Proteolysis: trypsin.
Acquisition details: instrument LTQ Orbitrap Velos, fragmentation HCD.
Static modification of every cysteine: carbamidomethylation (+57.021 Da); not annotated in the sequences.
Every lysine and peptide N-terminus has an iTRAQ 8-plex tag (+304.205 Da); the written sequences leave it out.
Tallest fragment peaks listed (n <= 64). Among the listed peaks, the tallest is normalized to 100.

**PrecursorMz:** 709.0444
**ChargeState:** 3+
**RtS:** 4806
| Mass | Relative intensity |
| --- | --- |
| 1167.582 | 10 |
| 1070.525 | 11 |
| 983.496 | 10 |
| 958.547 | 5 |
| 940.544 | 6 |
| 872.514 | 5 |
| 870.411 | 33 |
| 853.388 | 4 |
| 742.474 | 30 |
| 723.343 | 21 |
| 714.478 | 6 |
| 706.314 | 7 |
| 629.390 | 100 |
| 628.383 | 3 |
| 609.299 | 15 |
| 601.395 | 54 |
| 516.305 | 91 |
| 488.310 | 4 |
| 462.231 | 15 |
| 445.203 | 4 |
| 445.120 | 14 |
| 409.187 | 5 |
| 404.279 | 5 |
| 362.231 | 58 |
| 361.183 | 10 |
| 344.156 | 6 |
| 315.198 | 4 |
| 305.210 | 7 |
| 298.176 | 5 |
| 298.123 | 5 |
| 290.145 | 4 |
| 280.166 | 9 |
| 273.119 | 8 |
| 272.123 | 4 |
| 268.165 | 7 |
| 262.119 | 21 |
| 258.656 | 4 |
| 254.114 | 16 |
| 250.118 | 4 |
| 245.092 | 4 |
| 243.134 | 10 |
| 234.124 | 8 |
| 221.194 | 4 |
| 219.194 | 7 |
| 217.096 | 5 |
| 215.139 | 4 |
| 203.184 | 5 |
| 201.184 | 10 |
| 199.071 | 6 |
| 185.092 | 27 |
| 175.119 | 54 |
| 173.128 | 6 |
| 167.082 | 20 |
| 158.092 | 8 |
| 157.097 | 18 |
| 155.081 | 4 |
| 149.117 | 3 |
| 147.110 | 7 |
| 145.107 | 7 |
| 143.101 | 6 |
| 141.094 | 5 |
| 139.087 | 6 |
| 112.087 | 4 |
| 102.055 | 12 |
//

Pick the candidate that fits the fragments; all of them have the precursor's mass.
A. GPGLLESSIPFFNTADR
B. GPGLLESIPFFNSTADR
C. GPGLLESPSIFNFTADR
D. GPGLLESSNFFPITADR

C, namely GPGLLESPSIFNFTADR. b and y ions matched in the spectrum: 12 for A, 10 for B, 15 for C and 10 for D.

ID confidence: 99%
Fragment annotation: 175.12 -> y(1), 290.15 -> y(2), 361.18 -> y(3), 462.23 -> y(4), 609.30 -> y(5), 723.34 -> y(6), 870.41 -> y(7), 983.50 -> y(8), 1070.53 -> y(9), 1167.58 -> y(10), 362.23 -> b(1), 516.31 -> b(3), 629.39 -> b(4), 742.47 -> b(5), 958.55 -> b(7), 158.09 -> y(1)-NH3, 273.12 -> y(2)-NH3, 344.16 -> y(3)-NH3, 445.20 -> y(4)-NH3, 706.31 -> y(6)-NH3, 853.39 -> y(7)-NH3, 940.54 -> b(7)-H2O, 488.31 -> a(3), 601.40 -> a(4), 714.48 -> a(5), 155.08 -> PG internal, 157.10 -> SP-CO internal, 167.08 -> SP-H2O internal, 185.09 -> SP internal, 215.14 -> LE-CO internal, 234.12 -> FN-CO internal, 243.13 -> LE internal, 254.11 -> SPS-H2O internal, 262.12 -> FN internal, 268.17 -> PGL internal, 272.12 -> SPS internal, 280.17 -> PSI-H2O internal, 298.18 -> PSI internal, 409.19 -> FNF internal, 102.06 -> immonium E, 112.09 -> immonium R-NH3, 305.21 -> cleaved tag